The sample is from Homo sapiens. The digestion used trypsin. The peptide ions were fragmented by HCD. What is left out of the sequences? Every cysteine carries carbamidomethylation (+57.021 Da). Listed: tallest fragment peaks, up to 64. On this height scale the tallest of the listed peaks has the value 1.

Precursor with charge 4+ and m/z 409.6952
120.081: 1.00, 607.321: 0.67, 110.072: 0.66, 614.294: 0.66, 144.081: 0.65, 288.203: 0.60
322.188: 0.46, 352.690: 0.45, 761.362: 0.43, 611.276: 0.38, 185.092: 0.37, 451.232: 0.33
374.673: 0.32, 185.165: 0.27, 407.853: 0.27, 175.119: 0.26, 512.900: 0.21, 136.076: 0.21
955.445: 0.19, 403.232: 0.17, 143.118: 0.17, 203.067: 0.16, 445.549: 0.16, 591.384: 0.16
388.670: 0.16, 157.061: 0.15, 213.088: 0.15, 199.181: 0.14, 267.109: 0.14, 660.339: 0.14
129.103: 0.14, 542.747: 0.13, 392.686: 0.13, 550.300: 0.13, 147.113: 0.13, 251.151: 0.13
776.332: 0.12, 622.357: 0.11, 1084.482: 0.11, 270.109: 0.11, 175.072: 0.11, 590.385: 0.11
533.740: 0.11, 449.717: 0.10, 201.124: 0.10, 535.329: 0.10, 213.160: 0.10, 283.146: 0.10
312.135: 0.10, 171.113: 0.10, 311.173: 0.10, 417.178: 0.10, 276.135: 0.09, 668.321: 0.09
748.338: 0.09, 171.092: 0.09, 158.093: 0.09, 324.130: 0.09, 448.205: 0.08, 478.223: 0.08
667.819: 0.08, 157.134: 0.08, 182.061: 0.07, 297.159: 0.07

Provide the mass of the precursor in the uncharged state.
Evaluating 4 × (m/z − 1.00728) gives 1634.752 Da.

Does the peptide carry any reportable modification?
Negative.

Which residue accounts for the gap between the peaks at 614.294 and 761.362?
Observed 147.068, residue mass 147.068, matched to phenylalanine (F).

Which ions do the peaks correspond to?
y1 +R 175.119, y2 +F 322.188, y3 +E 451.232, y4 +Y 614.294, y5 +F 761.362, y6++ +H 449.717, y7 +G 955.445, y7++ 478.223, y8 +E 1084.482, y8++ 542.747, y9++ +H 611.276, y9+++ 407.853, y10++ +L 667.819, y10+++ 445.549, y12+++ +SD 512.900, y1-NH3 158.093, y8-H2O++ 533.740, int. SD-CO 175.072, int. SD 203.067, int. LH 251.151, int. HE 267.109, int. HEG 324.130, immonium H 110.072, immonium F 120.081, immonium Y 136.076, y10++ iso1 668.321

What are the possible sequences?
{"VSDLHEGHFYEFR": 0.99}

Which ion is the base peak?
You are looking at immonium F at m/z 120.081, which corresponds to the immonium ion of phenylalanine.

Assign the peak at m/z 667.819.
Ion: y10++. m/z: 667.819. Corresponds to the last 10 residues (LHEGHFYEFR), charge 2+.

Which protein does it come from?
Myomesin-3 (MYOM3, Q5VTT5), residues 761 to 773.